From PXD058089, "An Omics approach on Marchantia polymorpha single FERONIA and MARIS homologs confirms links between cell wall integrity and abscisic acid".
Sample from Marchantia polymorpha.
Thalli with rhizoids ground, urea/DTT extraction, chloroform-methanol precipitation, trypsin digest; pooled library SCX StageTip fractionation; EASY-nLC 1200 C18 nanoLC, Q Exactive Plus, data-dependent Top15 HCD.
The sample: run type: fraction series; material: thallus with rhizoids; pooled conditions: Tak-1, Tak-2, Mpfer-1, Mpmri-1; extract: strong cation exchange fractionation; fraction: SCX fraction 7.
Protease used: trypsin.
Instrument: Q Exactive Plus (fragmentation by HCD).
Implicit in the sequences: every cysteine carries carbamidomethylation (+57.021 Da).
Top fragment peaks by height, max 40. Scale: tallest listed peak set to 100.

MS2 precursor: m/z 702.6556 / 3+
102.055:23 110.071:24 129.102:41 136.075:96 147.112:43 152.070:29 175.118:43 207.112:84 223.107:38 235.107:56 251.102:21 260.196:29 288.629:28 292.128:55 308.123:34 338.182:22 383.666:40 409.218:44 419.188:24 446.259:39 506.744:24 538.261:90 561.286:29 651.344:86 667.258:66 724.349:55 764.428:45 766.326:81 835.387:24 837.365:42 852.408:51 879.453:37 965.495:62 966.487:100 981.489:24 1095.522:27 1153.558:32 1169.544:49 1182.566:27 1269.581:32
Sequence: HTNPCGVASSESDLLEAYR (0.99)
Mods: only the fixed ones; Elemental formula: C87H136N26O33S; Monoisotopic mass: 2104.9484 Da; Matched intensity: 61%; Bond coverage: 13 of 18; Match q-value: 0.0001; Precursor neutral mass: 2104.945 Da; Order taken from the database: H1-G6
Peaks accounted for: 102.055: Imm-E; 110.071: Imm-H; 136.075: Imm-Y; 175.118: y1+; 207.112: int AY-CO; 235.107: int AY; 338.182: y2+; 383.666: b7++; 409.218: y3+; 419.188: b8++; 538.261: y4+; 651.344: y5+; 667.258: b6+; 764.428: y6+; 766.326: b7+; 837.365: b8+; 879.453: y7+; 966.487: y8+; 1095.522: y9+; 1182.566: y10+; 1269.581: y11+